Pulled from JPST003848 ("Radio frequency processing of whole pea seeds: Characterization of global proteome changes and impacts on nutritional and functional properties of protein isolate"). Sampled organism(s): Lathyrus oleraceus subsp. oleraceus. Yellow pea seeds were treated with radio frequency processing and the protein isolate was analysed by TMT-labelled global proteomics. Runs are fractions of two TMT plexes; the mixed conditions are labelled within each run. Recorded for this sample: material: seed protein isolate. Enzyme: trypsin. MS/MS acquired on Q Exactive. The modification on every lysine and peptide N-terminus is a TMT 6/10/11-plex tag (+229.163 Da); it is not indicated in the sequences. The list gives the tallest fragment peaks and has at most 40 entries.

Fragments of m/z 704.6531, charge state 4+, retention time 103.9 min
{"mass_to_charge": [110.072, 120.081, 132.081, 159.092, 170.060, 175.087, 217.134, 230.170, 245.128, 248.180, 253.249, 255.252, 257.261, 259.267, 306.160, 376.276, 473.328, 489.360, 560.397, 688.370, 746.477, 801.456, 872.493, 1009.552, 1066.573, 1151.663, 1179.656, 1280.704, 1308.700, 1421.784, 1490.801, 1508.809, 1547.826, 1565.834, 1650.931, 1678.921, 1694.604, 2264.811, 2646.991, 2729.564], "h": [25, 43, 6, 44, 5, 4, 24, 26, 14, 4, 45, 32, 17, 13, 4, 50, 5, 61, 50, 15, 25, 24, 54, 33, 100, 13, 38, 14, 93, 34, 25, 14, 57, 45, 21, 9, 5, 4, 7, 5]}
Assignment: DLTELAHGIELSGLPFFWALK
Confidence in the match: 99%
Could also be: none
Molecular formula: C129[13C]8H209N27[15N]2O34
Theoretical neutral mass: 2814.5726 Da
Intensity explained: 86%
Cleavages seen: 15 of 20
Protein: Soyasaponin III rhamnosyltransferase (KIW84_015765, A0A9D5H1C9)
Protein positions: 305-325
Organism: Pisum sativum
Measured neutral mass: 2814.583 Da
Matched peaks: 110.072 (Imm-H); 120.081 (Imm-F); 159.092 (Imm-W); 217.134 (int PF-28); 230.170 (intact tag); 245.128 (int PF); 376.276 (y1); 489.360 (y2); 560.397 (y3); 688.370 (b4); 746.477 (y4); 801.456 (b5); 872.493 (b6); 1009.552 (b7); 1066.573 (b8); 1151.663 (a9); 1179.656 (b9); 1280.704 (a10); 1308.700 (b10); 1421.784 (b11); 1490.801 (b12-18); 1508.809 (b12); 1547.826 (b13-18); 1565.834 (b13); 1650.931 (a14); 1678.921 (b14)